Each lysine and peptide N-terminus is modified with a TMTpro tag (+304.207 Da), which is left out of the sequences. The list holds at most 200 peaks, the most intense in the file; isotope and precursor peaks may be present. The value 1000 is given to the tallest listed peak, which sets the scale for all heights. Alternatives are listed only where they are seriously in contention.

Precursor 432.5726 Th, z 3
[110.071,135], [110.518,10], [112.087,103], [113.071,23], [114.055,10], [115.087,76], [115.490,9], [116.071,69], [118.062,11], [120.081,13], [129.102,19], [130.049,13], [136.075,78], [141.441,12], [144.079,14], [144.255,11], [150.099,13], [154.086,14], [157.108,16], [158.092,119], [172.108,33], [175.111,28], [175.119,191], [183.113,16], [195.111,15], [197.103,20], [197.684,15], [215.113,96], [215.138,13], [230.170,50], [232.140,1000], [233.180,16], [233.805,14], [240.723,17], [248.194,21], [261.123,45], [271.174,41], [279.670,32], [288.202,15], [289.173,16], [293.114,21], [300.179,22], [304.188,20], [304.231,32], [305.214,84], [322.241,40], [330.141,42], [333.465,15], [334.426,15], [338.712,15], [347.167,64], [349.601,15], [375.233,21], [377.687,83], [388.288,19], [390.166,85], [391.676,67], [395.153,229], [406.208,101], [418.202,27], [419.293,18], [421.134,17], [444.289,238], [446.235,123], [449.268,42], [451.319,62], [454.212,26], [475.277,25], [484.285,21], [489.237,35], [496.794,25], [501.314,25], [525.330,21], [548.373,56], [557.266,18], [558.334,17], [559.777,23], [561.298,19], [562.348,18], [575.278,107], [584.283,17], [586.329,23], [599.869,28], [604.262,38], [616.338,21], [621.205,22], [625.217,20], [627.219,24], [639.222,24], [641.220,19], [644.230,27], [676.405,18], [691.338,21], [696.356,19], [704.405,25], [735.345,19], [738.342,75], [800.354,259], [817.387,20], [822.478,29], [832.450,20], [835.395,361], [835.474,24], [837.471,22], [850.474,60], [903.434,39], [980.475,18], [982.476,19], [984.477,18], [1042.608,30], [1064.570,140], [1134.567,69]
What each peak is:
175.119 y1
232.140 y2
347.167 y3
446.235 y4
575.278 y5
738.342 y6
835.395 y7
418.202 y7^2
850.474 b4
475.277 b5^2
1064.570 b6
561.298 b7^2
157.108 y1-H2O
158.092 y1-NH3
215.113 y2-NH3
330.141 y3-NH3
557.266 y5-H2O
817.387 y7-H2O
271.174 b2-NH3^2
704.405 b3-NH3
822.478 a4
261.123 int PY
293.114 int YE
390.166 int PYE
489.237 int PYEV
604.262 int PYEVD
112.087 imm R-NH3
136.075 imm Y
305.214 whole tag
Candidates, best first:
1) RPYEVDGR [0.99]
Modifications: only the fixed ones
Calculated mass: 1294.6954 Da
Mass error: +0.4 ppm
Explained intensity: 52%
Bond coverage: 7 of 7
Protein match: Scaffold attachment factor B1 (Safb, D3YXK2)
Protein positions: 733-740
Order taken from the database: none

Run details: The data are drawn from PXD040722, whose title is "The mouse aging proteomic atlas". Taxonomy: Mus musculus. The sample: strain: C57BL/6J; genotype: wild type; mixed in run: ages 6, 15, 24 and 30 months. Digestion protease: trypsin. MS instrument: Orbitrap Fusion Lumos.